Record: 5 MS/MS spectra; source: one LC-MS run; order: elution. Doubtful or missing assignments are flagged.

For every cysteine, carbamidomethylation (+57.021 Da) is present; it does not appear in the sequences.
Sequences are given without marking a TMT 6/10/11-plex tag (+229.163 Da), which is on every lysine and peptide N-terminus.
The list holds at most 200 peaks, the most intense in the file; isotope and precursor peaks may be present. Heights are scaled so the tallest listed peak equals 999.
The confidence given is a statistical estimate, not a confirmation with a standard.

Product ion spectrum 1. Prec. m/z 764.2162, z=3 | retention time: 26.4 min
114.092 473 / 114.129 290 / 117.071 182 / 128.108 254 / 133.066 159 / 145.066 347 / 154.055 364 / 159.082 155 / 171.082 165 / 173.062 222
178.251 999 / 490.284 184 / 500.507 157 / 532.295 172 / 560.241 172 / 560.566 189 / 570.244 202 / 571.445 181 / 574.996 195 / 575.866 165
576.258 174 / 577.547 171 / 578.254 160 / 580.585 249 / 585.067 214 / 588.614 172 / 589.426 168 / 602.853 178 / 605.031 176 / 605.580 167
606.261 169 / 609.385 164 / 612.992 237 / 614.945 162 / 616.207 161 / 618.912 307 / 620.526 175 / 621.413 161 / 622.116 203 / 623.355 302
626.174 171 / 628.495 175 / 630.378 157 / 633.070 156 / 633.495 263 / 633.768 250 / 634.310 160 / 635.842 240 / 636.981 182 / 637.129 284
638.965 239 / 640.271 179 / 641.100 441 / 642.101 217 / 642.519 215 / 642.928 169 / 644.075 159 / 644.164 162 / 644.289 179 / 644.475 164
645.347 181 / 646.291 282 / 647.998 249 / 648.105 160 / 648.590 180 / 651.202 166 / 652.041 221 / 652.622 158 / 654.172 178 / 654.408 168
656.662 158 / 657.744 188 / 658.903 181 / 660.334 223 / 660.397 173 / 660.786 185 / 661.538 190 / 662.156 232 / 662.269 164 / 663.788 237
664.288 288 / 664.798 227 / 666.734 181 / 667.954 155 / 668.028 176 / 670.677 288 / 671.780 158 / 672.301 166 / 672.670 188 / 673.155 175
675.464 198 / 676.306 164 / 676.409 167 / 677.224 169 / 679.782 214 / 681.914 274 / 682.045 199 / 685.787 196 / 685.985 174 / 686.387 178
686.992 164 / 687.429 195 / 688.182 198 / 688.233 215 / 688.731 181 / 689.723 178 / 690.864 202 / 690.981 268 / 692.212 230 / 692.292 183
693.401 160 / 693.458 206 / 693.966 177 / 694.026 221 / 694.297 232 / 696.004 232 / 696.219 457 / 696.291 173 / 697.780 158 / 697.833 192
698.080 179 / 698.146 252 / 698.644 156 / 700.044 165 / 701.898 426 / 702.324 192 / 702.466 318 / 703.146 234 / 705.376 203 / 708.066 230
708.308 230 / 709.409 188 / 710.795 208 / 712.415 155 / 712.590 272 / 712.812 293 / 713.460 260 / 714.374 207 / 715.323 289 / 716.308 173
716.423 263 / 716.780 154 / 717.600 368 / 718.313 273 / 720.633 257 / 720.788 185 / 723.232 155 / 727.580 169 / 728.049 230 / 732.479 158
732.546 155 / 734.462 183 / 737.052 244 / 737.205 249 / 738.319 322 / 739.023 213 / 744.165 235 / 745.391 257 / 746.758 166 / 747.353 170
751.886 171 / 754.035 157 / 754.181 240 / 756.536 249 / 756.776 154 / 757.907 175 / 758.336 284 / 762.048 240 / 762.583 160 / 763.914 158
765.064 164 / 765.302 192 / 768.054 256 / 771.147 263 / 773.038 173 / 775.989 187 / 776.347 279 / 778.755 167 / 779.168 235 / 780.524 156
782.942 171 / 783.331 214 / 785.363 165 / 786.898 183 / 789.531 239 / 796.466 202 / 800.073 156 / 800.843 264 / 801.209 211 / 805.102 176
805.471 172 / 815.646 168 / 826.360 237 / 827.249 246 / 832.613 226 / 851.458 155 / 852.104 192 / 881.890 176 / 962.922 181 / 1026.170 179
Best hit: no peptide assigned

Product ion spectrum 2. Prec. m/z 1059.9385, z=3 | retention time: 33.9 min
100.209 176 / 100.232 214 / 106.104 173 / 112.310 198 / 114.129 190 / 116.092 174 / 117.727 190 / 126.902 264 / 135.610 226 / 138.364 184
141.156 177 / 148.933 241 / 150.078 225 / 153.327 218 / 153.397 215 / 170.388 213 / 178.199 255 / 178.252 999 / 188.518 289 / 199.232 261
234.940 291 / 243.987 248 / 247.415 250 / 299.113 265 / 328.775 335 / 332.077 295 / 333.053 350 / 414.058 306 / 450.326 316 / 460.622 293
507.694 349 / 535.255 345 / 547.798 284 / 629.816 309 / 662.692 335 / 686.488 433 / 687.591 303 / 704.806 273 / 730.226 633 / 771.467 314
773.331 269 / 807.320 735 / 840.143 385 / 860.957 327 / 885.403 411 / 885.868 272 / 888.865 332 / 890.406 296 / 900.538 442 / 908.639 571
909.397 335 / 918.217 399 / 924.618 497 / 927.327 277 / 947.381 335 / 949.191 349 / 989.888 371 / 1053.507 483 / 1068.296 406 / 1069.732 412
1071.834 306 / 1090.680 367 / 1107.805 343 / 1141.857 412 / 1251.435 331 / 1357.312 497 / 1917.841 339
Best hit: no reliable match

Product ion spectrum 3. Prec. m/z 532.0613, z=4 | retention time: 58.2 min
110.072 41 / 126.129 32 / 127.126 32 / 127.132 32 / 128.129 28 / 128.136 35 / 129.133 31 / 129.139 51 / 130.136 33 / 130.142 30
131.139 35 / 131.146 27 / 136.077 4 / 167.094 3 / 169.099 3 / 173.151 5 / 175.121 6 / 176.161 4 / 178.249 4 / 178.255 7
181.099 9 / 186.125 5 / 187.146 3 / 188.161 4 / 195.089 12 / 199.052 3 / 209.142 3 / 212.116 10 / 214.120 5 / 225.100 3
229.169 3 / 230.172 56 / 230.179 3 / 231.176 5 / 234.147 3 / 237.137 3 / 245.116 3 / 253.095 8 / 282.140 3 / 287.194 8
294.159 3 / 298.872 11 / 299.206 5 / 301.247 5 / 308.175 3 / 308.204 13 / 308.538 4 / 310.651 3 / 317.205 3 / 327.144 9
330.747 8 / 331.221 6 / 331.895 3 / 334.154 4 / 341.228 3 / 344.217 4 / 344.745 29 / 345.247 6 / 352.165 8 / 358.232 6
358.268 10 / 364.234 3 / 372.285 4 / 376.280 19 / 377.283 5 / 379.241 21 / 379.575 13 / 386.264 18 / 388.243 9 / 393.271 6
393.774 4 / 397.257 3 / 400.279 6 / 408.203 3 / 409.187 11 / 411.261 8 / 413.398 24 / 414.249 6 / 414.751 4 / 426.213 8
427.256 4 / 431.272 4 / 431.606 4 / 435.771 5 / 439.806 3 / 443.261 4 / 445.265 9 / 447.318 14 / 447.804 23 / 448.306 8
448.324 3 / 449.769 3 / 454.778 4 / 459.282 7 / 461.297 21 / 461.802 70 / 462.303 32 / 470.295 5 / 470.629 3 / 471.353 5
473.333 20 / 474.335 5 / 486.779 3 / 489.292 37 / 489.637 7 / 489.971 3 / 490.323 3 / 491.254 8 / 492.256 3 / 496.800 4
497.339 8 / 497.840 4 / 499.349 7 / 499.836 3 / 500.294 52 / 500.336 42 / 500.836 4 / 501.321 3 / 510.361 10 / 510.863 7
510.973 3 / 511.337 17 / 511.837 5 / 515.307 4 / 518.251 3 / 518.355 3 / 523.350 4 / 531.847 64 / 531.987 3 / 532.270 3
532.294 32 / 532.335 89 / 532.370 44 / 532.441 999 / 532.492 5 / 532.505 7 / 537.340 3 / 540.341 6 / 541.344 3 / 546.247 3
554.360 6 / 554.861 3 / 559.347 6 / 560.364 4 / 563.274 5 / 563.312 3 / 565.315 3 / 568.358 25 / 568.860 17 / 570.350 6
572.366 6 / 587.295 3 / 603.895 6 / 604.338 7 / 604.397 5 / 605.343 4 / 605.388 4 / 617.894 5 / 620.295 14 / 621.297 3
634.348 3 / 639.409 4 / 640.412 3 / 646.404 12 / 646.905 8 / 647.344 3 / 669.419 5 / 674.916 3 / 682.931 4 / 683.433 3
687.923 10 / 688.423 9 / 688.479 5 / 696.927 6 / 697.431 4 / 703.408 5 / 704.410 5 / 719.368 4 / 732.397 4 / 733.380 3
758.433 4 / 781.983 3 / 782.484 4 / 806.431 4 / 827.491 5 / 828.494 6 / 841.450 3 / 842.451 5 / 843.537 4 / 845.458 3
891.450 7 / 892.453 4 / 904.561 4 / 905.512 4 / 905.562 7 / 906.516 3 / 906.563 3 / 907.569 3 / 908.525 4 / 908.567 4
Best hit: not identified

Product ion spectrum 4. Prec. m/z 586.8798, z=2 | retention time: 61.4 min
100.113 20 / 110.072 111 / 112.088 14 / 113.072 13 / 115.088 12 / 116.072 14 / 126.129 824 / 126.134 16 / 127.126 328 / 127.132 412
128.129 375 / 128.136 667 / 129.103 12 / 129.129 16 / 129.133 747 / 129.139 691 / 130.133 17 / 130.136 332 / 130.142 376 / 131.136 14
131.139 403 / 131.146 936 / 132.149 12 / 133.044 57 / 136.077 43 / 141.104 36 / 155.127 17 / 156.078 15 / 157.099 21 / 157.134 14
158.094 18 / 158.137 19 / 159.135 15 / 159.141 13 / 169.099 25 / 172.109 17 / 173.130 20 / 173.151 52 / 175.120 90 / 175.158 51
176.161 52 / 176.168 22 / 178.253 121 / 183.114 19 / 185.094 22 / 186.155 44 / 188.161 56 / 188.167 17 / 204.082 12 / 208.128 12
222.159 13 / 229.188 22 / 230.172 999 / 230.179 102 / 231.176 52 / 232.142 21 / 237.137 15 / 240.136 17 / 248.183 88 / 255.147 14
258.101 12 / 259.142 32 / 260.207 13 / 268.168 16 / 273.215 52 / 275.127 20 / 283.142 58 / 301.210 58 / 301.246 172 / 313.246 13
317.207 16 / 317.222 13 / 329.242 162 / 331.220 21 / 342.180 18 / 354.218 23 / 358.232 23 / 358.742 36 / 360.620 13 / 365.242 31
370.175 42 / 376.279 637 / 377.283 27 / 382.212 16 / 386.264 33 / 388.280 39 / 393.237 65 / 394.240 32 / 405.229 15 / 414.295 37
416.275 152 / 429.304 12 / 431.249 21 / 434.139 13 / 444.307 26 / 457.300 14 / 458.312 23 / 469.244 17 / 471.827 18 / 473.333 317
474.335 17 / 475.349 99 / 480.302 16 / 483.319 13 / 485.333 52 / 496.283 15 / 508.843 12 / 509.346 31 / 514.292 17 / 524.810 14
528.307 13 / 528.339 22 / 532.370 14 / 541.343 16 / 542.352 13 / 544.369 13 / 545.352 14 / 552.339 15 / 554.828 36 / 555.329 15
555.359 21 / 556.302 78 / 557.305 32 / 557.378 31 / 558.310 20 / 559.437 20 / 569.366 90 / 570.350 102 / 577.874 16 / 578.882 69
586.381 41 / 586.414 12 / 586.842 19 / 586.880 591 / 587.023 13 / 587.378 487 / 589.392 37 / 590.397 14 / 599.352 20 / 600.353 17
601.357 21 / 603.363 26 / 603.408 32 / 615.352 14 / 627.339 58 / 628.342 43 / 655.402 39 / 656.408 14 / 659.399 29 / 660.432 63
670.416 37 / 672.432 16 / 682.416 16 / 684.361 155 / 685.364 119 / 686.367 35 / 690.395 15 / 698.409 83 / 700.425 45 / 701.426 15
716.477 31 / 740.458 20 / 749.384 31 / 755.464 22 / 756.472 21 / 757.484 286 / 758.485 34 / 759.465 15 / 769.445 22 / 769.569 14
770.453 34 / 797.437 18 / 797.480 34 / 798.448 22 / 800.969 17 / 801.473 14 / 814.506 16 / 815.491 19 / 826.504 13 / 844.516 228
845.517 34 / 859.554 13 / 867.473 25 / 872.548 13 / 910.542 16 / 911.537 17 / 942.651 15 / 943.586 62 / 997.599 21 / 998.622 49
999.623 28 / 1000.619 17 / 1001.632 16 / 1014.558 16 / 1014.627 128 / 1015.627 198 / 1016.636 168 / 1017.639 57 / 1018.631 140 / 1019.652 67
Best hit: VSPGQVK (confidence 90%)
Elemental formula: C47[13C]8H95N11[15N]2O14
Explained intensity: 67%
Cleavages seen: 6 of 6
Organism: Desulfitobacterium hafniense
Identified fragments: 126.129 reporter ion, 126.134 reporter ion, 127.126 reporter ion, 127.132 reporter ion, 128.129 reporter ion, 128.136 reporter ion, 129.129 reporter ion, 129.133 reporter ion, 129.139 reporter ion, 130.133 reporter ion, 130.136 reporter ion, 130.142 reporter ion, 131.136 reporter ion, 131.139 reporter ion, 131.146 reporter ion, 132.149 reporter ion isotope, 230.172 cleaved tag, 231.176 cleaved tag isotope, 283.142 internal PGQ, 301.246 a1, 329.242 b1, 370.175 internal SPGQ, 376.279 y1, 377.283 y1 isotope, 382.212 internal PGQV, 388.280 a2, 416.275 b2, 475.349 y2, 485.333 a3, 542.352 a4, 552.339 b4-H2O, 570.350 b4, 577.874 parent-H2O 2+, 586.880 parent 2+, 587.378 parent 2+ isotope, 603.408 y3, 660.432 y4, 670.416 a5, 698.409 b5, 740.458 y5-NH3, 757.484 y5, 758.485 y5 isotope, 797.480 b6, 826.504 y6-H2O, 844.516 y6, 845.517 y6 isotope

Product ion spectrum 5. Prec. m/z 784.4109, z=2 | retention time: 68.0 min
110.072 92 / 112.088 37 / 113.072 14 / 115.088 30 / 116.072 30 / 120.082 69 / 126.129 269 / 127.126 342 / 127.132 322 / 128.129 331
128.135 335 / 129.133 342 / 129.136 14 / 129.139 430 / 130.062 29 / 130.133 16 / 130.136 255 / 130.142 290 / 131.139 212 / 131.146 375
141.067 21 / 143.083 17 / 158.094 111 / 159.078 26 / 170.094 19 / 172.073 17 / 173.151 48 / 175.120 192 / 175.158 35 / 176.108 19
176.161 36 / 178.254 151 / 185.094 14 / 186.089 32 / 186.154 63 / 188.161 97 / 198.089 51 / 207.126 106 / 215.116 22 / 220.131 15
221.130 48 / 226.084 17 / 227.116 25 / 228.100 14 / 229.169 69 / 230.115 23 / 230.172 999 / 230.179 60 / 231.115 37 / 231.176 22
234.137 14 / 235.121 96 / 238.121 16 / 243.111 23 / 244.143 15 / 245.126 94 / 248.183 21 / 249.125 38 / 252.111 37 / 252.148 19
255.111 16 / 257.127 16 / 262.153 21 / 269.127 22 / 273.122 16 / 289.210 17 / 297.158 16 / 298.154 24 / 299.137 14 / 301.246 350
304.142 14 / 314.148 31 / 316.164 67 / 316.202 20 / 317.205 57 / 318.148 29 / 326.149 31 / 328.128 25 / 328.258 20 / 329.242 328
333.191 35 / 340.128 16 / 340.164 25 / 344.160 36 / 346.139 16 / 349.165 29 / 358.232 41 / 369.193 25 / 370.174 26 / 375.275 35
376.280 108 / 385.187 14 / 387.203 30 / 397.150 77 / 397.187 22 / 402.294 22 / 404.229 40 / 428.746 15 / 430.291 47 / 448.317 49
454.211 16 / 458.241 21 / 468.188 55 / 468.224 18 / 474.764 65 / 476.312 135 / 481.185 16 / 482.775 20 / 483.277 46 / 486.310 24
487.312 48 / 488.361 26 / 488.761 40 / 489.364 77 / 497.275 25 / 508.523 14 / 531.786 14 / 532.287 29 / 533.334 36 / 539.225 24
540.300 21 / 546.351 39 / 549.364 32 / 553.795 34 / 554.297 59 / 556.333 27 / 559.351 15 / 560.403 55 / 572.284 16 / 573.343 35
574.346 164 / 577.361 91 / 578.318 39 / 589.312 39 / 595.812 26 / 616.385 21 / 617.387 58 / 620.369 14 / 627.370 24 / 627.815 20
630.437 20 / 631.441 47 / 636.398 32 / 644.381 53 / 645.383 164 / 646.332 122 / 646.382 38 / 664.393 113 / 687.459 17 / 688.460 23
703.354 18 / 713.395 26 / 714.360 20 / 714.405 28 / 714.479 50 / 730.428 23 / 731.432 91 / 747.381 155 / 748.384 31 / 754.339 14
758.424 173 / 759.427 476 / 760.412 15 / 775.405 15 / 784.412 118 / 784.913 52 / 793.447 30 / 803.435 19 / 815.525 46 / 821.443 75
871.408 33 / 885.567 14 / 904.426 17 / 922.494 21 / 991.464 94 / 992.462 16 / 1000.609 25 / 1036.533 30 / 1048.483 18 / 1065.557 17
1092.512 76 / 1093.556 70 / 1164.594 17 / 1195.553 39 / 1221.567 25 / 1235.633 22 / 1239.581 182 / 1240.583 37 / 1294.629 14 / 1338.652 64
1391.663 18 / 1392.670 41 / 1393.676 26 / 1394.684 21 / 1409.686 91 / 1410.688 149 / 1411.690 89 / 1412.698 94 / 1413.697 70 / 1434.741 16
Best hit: unknown

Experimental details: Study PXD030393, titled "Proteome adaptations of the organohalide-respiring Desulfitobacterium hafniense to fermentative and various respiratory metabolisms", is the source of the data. The sample analysed here came from Desulfitobacterium hafniense DCB-2. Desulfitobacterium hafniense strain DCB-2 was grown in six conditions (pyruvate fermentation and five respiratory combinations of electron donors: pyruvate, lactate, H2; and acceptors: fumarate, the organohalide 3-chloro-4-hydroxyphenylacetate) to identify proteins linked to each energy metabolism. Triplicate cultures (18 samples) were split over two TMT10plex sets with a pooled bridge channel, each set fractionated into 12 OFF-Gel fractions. The sample: strain: DCB-2; material: cells; extract: OFF-Gel peptide fraction; fraction: 12. Digestion of the proteins employed trypsin. Spectra from Orbitrap Fusion Lumos, fragmentation method HCD.